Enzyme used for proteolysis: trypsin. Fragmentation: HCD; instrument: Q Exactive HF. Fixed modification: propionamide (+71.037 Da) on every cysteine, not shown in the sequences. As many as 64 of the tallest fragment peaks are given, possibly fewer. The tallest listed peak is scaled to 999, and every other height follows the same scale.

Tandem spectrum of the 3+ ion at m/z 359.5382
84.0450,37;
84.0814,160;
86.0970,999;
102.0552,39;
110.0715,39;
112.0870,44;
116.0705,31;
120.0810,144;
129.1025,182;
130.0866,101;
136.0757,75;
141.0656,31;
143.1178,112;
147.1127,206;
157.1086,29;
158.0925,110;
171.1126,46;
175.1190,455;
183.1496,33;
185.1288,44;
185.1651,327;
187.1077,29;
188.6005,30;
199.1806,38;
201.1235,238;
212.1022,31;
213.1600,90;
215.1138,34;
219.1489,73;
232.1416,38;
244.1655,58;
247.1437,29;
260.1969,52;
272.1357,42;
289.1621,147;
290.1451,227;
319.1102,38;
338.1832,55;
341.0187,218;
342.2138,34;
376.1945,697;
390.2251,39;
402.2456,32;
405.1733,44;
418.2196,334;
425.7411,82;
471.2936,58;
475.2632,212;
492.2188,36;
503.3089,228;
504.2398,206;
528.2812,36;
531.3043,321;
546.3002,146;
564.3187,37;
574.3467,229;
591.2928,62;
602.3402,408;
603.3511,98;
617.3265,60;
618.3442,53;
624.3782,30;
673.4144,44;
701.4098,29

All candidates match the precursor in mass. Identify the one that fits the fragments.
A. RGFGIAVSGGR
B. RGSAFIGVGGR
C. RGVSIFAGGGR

A, peptide RGFGIAVSGGR. The b and y ion matches total 11 for A, 3 for B and 3 for C.

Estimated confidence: 99%
Peak annotations: immonium L/I = 86.0970 | immonium R-NH3 = 112.0870 | immonium F = 120.0810 | internal GI-CO = 143.1178 | y1-H2O = 157.1086 | y1-NH3 = 158.0925 | internal GI = 171.1126 | y1 = 175.1190 | internal IA = 185.1288 | internal VS = 187.1077 | y4²⁺ = 188.6005 | y2-NH3 = 215.1138 | y2 = 232.1416 | y3-NH3 = 272.1357 | y3 = 289.1621 | y4 = 376.1945 | a4 = 390.2251 | b4 = 418.2196 | y5 = 475.2632 | a5 = 503.3089 | b5 = 531.3043 | y6 = 546.3002 | a6 = 574.3467 | b6 = 602.3402 | a7 = 673.4144 | b7 = 701.4098